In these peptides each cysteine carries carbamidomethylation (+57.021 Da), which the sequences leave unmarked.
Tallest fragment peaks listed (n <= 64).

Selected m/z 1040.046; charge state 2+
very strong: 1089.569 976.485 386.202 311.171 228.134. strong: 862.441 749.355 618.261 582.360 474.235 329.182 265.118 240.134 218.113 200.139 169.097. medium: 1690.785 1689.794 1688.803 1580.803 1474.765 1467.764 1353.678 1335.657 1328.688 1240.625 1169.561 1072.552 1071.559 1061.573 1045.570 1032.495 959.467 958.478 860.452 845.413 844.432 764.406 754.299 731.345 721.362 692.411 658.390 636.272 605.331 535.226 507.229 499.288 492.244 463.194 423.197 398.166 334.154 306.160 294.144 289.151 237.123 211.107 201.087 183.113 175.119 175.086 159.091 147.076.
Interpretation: NITYIPDGQHTLLNLPAAQ (prob. 0.99)
Mods: none; Share of listed intensity explained: 53%; Bonds covered: 10 of 18; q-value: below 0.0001; Protein match: Prohibitin (A0A5K4FC32); Location: 256-274; Taxon: Schistosoma mansoni; Measured neutral mass: 2078.077 Da; Order not fixed by the main ion series: N1-I2, P6-L12, L13-N14
Fragment assignments: b(3)-H2O+ = 311.171 | y(4)+ = 386.202 | b(2)+ = 228.134 | a(2)+ = 200.139 | b(4)-H2O+ = 474.235 | internal PAA = 240.134 | y(2)+ = 218.113 | b(3)+ = 329.182 | internal PA = 169.097 | internal TY = 265.118 | internal PDGQH = 535.226 | b(4)+ = 492.244 | internal TY-CO = 237.123 | internal PDGQHT = 636.272 | y(1)+ = 147.076 | y(14)+ = 1474.765 | b(12)+ = 1353.678 | b(14)+ = 1580.803 | internal PDGQ = 398.166 | y(5)+ = 499.288 | y(2)-NH3+ = 201.087 | b(2)-NH3+ = 211.107 | b(5)+ = 605.331 | b(12)-H2O+ = 1335.657 | y(3)+ = 289.151

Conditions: Sample origin: Schistosoma mansoni. Conditions of this sample: material: male head; time: adult, 45 days after mouse infection; sex: male. The peptides result from digestion with trypsin.